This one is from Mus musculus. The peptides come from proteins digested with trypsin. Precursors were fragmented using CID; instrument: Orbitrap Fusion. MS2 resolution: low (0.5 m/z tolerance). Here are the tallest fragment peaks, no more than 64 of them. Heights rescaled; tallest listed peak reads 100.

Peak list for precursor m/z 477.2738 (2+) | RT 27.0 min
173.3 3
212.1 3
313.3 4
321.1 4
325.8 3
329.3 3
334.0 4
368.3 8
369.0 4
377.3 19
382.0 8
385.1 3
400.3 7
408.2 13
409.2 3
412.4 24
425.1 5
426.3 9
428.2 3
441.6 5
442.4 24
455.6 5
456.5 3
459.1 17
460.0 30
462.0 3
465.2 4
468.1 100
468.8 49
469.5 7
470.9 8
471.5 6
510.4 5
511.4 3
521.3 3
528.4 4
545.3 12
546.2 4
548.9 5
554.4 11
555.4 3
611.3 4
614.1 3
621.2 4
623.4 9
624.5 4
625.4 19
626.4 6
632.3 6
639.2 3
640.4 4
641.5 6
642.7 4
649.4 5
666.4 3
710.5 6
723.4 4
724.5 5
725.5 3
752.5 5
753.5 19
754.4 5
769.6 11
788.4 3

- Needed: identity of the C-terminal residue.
  Arginine, i.e. R.

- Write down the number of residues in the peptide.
  A total of 8 residues.

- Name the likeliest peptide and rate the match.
  SLQAQLQR[Label:13C(6)15N(4)] [secure, 99%]

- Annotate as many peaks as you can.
  y2 313.3, b3 329.3, y6(2+) 377.3, b4 400.3, y3 426.3, p-H2O(2+) 468.1, b5-H2O 510.4, b5 528.4, y4 554.4, y4+i 555.4, b6-H2O 623.4, y5 625.4, y5+i 626.4, b6 641.5, b7-NH3 752.5, y6 753.5, y6+i 754.4, b7 769.6